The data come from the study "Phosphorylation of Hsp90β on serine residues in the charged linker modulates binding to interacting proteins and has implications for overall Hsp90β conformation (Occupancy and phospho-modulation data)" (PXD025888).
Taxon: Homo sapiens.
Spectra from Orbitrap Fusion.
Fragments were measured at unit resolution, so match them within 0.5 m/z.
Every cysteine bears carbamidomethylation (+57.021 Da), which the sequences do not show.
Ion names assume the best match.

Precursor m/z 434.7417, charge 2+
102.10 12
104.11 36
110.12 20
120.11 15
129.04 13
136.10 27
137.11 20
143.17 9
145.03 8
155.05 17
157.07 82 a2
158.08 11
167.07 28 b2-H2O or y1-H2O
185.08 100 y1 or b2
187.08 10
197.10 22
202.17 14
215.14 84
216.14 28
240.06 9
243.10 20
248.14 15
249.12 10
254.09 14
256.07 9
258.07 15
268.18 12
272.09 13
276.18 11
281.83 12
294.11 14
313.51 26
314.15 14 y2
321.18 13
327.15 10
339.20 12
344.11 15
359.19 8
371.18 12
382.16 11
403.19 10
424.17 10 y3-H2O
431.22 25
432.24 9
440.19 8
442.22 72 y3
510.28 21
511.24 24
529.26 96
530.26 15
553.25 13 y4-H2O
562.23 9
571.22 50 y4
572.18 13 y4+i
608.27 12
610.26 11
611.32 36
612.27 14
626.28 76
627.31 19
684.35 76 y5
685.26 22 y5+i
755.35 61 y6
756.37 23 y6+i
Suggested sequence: LALEQER[Label:13C(6)15N(4)]
How sure: very strong
Lower-ranked matches: -
Modified residues: a heavy SILAC label on R7; Share of listed intensity explained: 36%; Bonds covered: 5 of 6; Protein match: Plakophilin-3 (PKP3, Q9Y446); Location: 649-655; Organism: Homo sapiens; Residues the ladder does not order: E6-R7